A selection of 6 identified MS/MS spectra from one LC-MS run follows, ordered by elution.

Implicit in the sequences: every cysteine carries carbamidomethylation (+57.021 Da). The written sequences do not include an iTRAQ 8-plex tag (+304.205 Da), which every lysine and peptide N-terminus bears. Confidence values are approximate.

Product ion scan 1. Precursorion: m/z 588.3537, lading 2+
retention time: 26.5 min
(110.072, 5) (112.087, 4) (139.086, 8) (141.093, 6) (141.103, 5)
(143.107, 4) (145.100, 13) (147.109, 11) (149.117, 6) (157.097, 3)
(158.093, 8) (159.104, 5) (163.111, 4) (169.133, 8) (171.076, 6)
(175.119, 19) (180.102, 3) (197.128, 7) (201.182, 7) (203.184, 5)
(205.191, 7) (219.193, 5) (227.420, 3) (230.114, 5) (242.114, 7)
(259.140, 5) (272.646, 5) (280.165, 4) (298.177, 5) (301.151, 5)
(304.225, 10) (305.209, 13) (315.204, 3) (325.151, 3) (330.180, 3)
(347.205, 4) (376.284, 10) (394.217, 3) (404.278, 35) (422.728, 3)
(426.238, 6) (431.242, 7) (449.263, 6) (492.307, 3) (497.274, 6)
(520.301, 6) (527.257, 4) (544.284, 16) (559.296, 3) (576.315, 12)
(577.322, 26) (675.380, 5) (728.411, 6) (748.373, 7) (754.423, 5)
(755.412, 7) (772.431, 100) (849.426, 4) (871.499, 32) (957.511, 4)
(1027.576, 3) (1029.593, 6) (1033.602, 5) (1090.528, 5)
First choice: VPVTQATR, 95%
Mods: only the fixed ones | Calculated mass: 1174.6977 Da
Assigned peaks:
(110.072, 5) [?] (112.087, 4) [imm R-NH3] (139.086, 8) [?] (141.093, 6) [?] (141.103, 5) [?]
(143.107, 4) [?] (145.100, 13) [?] (147.109, 11) [?] (149.117, 6) [?] (157.097, 3) [?]
(158.093, 8) [y1-NH3] (159.104, 5) [?] (163.111, 4) [?] (169.133, 8) [?] (171.076, 6) [?]
(175.119, 19) [y1] (180.102, 3) [?] (197.128, 7) [?] (201.182, 7) [?] (203.184, 5) [?]
(205.191, 7) [?] (219.193, 5) [?] (227.420, 3) [?] (230.114, 5) [?] (242.114, 7) [?]
(259.140, 5) [y2-NH3] (272.646, 5) [?] (280.165, 4) [int. PVT-H2O] (298.177, 5) [int. PVT] (301.151, 5) [int. TQA]
(304.225, 10) [?] (305.209, 13) [?] (315.204, 3) [?] (325.151, 3) [?] (330.180, 3) [y3-NH3]
(347.205, 4) [y3] (376.284, 10) [a1] (394.217, 3) [?] (404.278, 35) [b1] (422.728, 3) [?]
(426.238, 6) [int. PVTQ] (431.242, 7) [?] (449.263, 6) [?] (492.307, 3) [?] (497.274, 6) [int. PVTQA]
(520.301, 6) [?] (527.257, 4) [?] (544.284, 16) [?] (559.296, 3) [?] (576.315, 12) [y5]
(577.322, 26) [?] (675.380, 5) [y6] (728.411, 6) [?] (748.373, 7) [?] (754.423, 5) [y7-H2O]
(755.412, 7) [y7-NH3] (772.431, 100) [y7] (849.426, 4) [?] (871.499, 32) [?] (957.511, 4) [?]
(1027.576, 3) [?] (1029.593, 6) [?] (1033.602, 5) [?] (1090.528, 5) [?]

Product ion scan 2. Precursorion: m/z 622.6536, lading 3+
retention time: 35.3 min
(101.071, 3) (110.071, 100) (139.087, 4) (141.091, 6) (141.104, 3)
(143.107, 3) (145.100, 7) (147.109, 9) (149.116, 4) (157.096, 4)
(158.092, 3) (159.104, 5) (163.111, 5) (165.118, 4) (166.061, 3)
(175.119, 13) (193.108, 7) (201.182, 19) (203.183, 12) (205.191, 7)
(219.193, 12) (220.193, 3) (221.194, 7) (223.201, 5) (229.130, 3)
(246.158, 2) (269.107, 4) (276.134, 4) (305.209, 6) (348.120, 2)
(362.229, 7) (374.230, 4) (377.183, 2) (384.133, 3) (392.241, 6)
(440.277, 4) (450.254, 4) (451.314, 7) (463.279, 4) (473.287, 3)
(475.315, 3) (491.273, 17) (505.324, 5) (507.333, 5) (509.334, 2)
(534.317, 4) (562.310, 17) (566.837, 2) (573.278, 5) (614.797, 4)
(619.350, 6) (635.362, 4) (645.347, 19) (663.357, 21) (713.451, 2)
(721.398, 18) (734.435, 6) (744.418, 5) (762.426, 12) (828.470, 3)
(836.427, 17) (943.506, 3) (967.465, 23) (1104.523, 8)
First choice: GEATVHMDTFQVAR, 99%
Mods: only the fixed ones | Calculated mass: 1864.9408 Da
Assigned peaks:
(101.071, 3) [imm Q] (110.071, 100) [imm H] (139.087, 4) [?] (141.091, 6) [?] (141.104, 3) [?]
(143.107, 3) [?] (145.100, 7) [?] (147.109, 9) [?] (149.116, 4) [?] (157.096, 4) [?]
(158.092, 3) [y1-NH3] (159.104, 5) [?] (163.111, 5) [?] (165.118, 4) [?] (166.061, 3) [?]
(175.119, 13) [y1] (193.108, 7) [?] (201.182, 19) [?] (203.183, 12) [?] (205.191, 7) [?]
(219.193, 12) [?] (220.193, 3) [?] (221.194, 7) [?] (223.201, 5) [?] (229.130, 3) [y2-NH3]
(246.158, 2) [y2] (269.107, 4) [int. HM] (276.134, 4) [int. FQ] (305.209, 6) [?] (348.120, 2) [int. MDT]
(362.229, 7) [b1] (374.230, 4) [?] (377.183, 2) [int. TFQ] (384.133, 3) [int. HMD] (392.241, 6) [?]
(440.277, 4) [?] (450.254, 4) [b6++] (451.314, 7) [?] (463.279, 4) [a2] (473.287, 3) [y4]
(475.315, 3) [?] (491.273, 17) [b2] (505.324, 5) [?] (507.333, 5) [?] (509.334, 2) [?]
(534.317, 4) [a3] (562.310, 17) [b3] (566.837, 2) [?] (573.278, 5) [b8++] (614.797, 4) [b9-H2O++]
(619.350, 6) [?] (635.362, 4) [a4] (645.347, 19) [b4-H2O] (663.357, 21) [b4] (713.451, 2) [?]
(721.398, 18) [y6] (734.435, 6) [a5] (744.418, 5) [b5-H2O] (762.426, 12) [b5] (828.470, 3) [?]
(836.427, 17) [y7] (943.506, 3) [?] (967.465, 23) [y8] (1104.523, 8) [y9]

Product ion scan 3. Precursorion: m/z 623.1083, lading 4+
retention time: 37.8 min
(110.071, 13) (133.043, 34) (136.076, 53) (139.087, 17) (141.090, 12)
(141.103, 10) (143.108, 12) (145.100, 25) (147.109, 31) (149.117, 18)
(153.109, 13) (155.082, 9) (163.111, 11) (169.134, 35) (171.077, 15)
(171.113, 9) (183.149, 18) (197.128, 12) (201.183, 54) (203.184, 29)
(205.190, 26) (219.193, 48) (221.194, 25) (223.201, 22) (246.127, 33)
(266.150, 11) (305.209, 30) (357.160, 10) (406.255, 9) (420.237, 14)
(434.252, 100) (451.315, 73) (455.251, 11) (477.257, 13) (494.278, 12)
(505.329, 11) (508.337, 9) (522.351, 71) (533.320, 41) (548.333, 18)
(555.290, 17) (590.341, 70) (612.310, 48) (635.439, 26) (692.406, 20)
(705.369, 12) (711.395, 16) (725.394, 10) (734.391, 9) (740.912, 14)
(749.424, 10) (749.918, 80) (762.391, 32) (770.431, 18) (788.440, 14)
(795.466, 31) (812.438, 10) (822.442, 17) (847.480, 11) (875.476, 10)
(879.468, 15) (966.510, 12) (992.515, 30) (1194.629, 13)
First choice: EVGPTYKDPVCLAK, 99%
Mods: only the fixed ones | Calculated mass: 2488.4128 Da
Assigned peaks:
(110.071, 13) [?] (133.043, 34) [imm C(cam)] (136.076, 53) [imm Y] (139.087, 17) [?] (141.090, 12) [?]
(141.103, 10) [?] (143.108, 12) [?] (145.100, 25) [?] (147.109, 31) [?] (149.117, 18) [?]
(153.109, 13) [?] (155.082, 9) [int. GP] (163.111, 11) [?] (169.134, 35) [int. PV-CO] (171.077, 15) [?]
(171.113, 9) [?] (183.149, 18) [?] (197.128, 12) [int. PV] (201.183, 54) [?] (203.184, 29) [?]
(205.190, 26) [?] (219.193, 48) [?] (221.194, 25) [?] (223.201, 22) [?] (246.127, 33) [?]
(266.150, 11) [?] (305.209, 30) [tag ion] (357.160, 10) [?] (406.255, 9) [a1] (420.237, 14) [?]
(434.252, 100) [b1] (451.315, 73) [y1] (455.251, 11) [?] (477.257, 13) [?] (494.278, 12) [?]
(505.329, 11) [a2] (508.337, 9) [?] (522.351, 71) [y2] (533.320, 41) [b2] (548.333, 18) [int. KD]
(555.290, 17) [?] (590.341, 70) [b3] (612.310, 48) [?] (635.439, 26) [y3] (692.406, 20) [b7++]
(705.369, 12) [?] (711.395, 16) [int. YKD] (725.394, 10) [?] (734.391, 9) [?] (740.912, 14) [b8-H2O++]
(749.424, 10) [?] (749.918, 80) [b8++] (762.391, 32) [?] (770.431, 18) [b5-H2O] (788.440, 14) [b5]
(795.466, 31) [y4] (812.438, 10) [int. TYKD] (822.442, 17) [?] (847.480, 11) [?] (875.476, 10) [?]
(879.468, 15) [?] (966.510, 12) [?] (992.515, 30) [?] (1194.629, 13) [?]

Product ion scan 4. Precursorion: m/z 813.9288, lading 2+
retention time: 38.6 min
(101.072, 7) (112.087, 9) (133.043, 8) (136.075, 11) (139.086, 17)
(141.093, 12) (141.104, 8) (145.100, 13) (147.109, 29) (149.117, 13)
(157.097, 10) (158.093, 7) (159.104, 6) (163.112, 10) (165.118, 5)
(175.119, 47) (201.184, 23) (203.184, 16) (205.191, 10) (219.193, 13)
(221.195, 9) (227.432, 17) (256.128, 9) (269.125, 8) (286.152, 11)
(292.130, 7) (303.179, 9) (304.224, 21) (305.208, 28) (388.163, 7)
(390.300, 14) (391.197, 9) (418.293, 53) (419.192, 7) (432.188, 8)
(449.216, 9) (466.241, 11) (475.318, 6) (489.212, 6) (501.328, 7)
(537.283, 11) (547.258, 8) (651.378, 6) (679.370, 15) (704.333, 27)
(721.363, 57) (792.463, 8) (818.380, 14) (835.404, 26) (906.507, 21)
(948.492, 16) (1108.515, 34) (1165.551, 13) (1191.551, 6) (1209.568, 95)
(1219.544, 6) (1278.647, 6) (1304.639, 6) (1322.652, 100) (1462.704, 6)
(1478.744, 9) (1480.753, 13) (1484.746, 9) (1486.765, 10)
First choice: ITCLNPSAYQR, 99%
Mods: only the fixed ones | Calculated mass: 1625.8502 Da
Assigned peaks:
(101.072, 7) [imm Q] (112.087, 9) [imm R-NH3] (133.043, 8) [imm C(cam)] (136.075, 11) [imm Y] (139.086, 17) [?]
(141.093, 12) [?] (141.104, 8) [?] (145.100, 13) [?] (147.109, 29) [?] (149.117, 13) [?]
(157.097, 10) [?] (158.093, 7) [y1-NH3] (159.104, 6) [?] (163.112, 10) [?] (165.118, 5) [?]
(175.119, 47) [y1] (201.184, 23) [?] (203.184, 16) [?] (205.191, 10) [?] (219.193, 13) [?]
(221.195, 9) [?] (227.432, 17) [?] (256.128, 9) [int. PSA] (269.125, 8) [?] (286.152, 11) [y2-NH3]
(292.130, 7) [int. YQ] (303.179, 9) [y2] (304.224, 21) [?] (305.208, 28) [?] (388.163, 7) [int. CLN]
(390.300, 14) [a1] (391.197, 9) [?] (418.293, 53) [b1] (419.192, 7) [int. PSAY] (432.188, 8) [?]
(449.216, 9) [y3-NH3] (466.241, 11) [y3] (475.318, 6) [?] (489.212, 6) [int. TCLN] (501.328, 7) [b2-H2O]
(537.283, 11) [y4] (547.258, 8) [?] (651.378, 6) [a3] (679.370, 15) [b3] (704.333, 27) [y6-NH3]
(721.363, 57) [y6] (792.463, 8) [b4] (818.380, 14) [y7-NH3] (835.404, 26) [y7] (906.507, 21) [b5]
(948.492, 16) [y8] (1108.515, 34) [y9] (1165.551, 13) [?] (1191.551, 6) [y10-H2O] (1209.568, 95) [y10]
(1219.544, 6) [?] (1278.647, 6) [?] (1304.639, 6) [?] (1322.652, 100) [?] (1462.704, 6) [?]
(1478.744, 9) [?] (1480.753, 13) [?] (1484.746, 9) [?] (1486.765, 10) [?]

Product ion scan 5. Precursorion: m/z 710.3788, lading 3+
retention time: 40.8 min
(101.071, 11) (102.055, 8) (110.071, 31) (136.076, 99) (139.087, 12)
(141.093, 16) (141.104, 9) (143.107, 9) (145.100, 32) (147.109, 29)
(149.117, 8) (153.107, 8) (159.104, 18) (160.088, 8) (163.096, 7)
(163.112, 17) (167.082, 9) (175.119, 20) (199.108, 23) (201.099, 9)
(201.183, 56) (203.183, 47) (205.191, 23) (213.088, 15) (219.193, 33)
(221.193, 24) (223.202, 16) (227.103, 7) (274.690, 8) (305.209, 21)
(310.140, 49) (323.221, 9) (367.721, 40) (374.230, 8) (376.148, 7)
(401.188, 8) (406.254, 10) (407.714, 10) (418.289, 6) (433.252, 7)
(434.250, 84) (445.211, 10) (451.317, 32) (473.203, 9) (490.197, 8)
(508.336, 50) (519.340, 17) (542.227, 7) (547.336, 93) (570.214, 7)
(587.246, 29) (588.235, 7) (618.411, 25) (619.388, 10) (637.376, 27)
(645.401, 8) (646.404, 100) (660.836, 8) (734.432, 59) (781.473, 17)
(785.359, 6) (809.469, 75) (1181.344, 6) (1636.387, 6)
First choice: ELVYPPDYNPEGK, 99%
Mods: only the fixed ones | Calculated mass: 2128.1302 Da | Source protein: X-ray repair cross-complementing protein 6 (XRCC6, A0A8C2P7H1) | Species: Capra hircus
Assigned peaks:
(101.071, 11) [?] (102.055, 8) [imm E] (110.071, 31) [?] (136.076, 99) [imm Y] (139.087, 12) [?]
(141.093, 16) [?] (141.104, 9) [?] (143.107, 9) [?] (145.100, 32) [?] (147.109, 29) [?]
(149.117, 8) [?] (153.107, 8) [?] (159.104, 18) [?] (160.088, 8) [?] (163.096, 7) [?]
(163.112, 17) [?] (167.082, 9) [?] (175.119, 20) [?] (199.108, 23) [int. PE-CO] (201.099, 9) [?]
(201.183, 56) [?] (203.183, 47) [?] (205.191, 23) [?] (213.088, 15) [int. PD] (219.193, 33) [?]
(221.193, 24) [?] (223.202, 16) [?] (227.103, 7) [int. PE] (274.690, 8) [?] (305.209, 21) [tag ion]
(310.140, 49) [int. PPD] (323.221, 9) [?] (367.721, 40) [y4++] (374.230, 8) [?] (376.148, 7) [int. PDY]
(401.188, 8) [?] (406.254, 10) [a1] (407.714, 10) [?] (418.289, 6) [?] (433.252, 7) [?]
(434.250, 84) [b1] (445.211, 10) [?] (451.317, 32) [y1] (473.203, 9) [int. YPPD] (490.197, 8) [?]
(508.336, 50) [y2] (519.340, 17) [a2] (542.227, 7) [?] (547.336, 93) [b2] (570.214, 7) [?]
(587.246, 29) [int. PPDYN] (588.235, 7) [?] (618.411, 25) [a3] (619.388, 10) [?] (637.376, 27) [y3]
(645.401, 8) [?] (646.404, 100) [b3] (660.836, 8) [y9++] (734.432, 59) [y4] (781.473, 17) [a4]
(785.359, 6) [?] (809.469, 75) [b4] (1181.344, 6) [?] (1636.387, 6) [?]

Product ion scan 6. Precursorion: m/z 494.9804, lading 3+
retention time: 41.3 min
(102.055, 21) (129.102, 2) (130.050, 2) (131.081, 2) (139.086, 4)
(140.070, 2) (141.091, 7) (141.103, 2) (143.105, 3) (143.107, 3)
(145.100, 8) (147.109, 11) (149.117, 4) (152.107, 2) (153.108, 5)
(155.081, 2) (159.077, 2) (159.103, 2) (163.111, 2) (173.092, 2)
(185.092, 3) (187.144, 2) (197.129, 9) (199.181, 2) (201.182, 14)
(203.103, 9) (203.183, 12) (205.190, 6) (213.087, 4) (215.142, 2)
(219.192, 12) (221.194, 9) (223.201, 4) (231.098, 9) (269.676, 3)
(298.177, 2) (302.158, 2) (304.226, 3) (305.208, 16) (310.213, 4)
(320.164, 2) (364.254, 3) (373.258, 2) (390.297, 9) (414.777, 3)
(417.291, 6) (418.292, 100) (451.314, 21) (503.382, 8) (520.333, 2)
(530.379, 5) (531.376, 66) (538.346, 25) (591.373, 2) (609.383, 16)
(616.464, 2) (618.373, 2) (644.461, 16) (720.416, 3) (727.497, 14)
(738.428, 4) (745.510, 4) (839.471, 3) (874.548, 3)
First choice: LILTEASK, 99%
Mods: only the fixed ones | Calculated mass: 1481.9279 Da
Assigned peaks:
(102.055, 21) [imm E] (129.102, 2) [?] (130.050, 2) [?] (131.081, 2) [int. AS-CO] (139.086, 4) [?]
(140.070, 2) [?] (141.091, 7) [?] (141.103, 2) [?] (143.105, 3) [?] (143.107, 3) [?]
(145.100, 8) [?] (147.109, 11) [?] (149.117, 4) [?] (152.107, 2) [?] (153.108, 5) [?]
(155.081, 2) [?] (159.077, 2) [int. AS] (159.103, 2) [?] (163.111, 2) [?] (173.092, 2) [?]
(185.092, 3) [?] (187.144, 2) [?] (197.129, 9) [?] (199.181, 2) [?] (201.182, 14) [?]
(203.103, 9) [int. TE-CO] (203.183, 12) [?] (205.190, 6) [?] (213.087, 4) [int. TE-H2O] (215.142, 2) [?]
(219.192, 12) [?] (221.194, 9) [?] (223.201, 4) [?] (231.098, 9) [int. TE] (269.676, 3) [y2++]
(298.177, 2) [?] (302.158, 2) [?] (304.226, 3) [?] (305.208, 16) [tag ion] (310.213, 4) [?]
(320.164, 2) [?] (364.254, 3) [?] (373.258, 2) [?] (390.297, 9) [a1] (414.777, 3) [?]
(417.291, 6) [?] (418.292, 100) [b1] (451.314, 21) [y1] (503.382, 8) [a2] (520.333, 2) [y2-H2O]
(530.379, 5) [?] (531.376, 66) [b2] (538.346, 25) [y2] (591.373, 2) [y3-H2O] (609.383, 16) [y3]
(616.464, 2) [a3] (618.373, 2) [?] (644.461, 16) [b3] (720.416, 3) [y4-H2O] (727.497, 14) [b4-H2O]
(738.428, 4) [y4] (745.510, 4) [b4] (839.471, 3) [y5] (874.548, 3) [b5]

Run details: The sample analysed here came from Capra hircus. Sample details: strain: Anhui white goat; material: ovary; itraq mix: prepubertal and pubertal ovaries. Digestion: trypsin. MS used: Q Exactive HF.